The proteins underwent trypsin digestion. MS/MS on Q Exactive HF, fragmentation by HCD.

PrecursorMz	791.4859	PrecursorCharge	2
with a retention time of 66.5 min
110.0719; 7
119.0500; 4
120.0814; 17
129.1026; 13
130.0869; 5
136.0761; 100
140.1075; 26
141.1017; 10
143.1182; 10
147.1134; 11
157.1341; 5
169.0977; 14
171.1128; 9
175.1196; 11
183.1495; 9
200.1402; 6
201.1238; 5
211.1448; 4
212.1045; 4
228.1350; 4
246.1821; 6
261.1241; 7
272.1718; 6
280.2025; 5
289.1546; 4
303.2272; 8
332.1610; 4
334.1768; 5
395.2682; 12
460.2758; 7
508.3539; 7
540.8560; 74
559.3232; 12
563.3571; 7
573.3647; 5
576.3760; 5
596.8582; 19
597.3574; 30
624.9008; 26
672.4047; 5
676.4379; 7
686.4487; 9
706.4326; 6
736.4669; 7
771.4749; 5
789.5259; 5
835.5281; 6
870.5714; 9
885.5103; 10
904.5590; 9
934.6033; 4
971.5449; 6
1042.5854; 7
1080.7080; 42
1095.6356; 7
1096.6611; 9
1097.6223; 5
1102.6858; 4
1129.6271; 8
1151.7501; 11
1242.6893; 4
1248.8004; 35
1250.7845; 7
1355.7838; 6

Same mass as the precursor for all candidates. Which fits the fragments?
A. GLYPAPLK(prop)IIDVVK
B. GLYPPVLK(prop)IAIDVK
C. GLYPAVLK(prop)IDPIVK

A, GLYPAPLK(prop)IIDVVK. Matched ions (b and y): 15 for A, 9 for B and 11 for C.

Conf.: probable, 90%
Fragment ions: y1-18 129.10, y1-17 130.09, Imm-Y 136.08, int PA-28 141.10, a2 143.12, y1 147.11, int PA 169.10, b2 171.11, int PL-28 183.15, int PL 211.14, y2 246.18, int YP 261.12, int YPA 332.16, b3 334.18, int PLK(prop) 395.27, y4 460.28, int PLK(prop)I 508.35, y9(2+) 540.86, int PAPLK(prop) 563.36, y5 573.36, y10(2+) 576.38, y11(2+) 624.90, int PAPLK(prop)I 676.44, y6 686.45, y12(2+) 706.43, int PLK(prop)IID 736.47, y7 870.57, y9 1080.71, y10 1151.75, y11 1248.80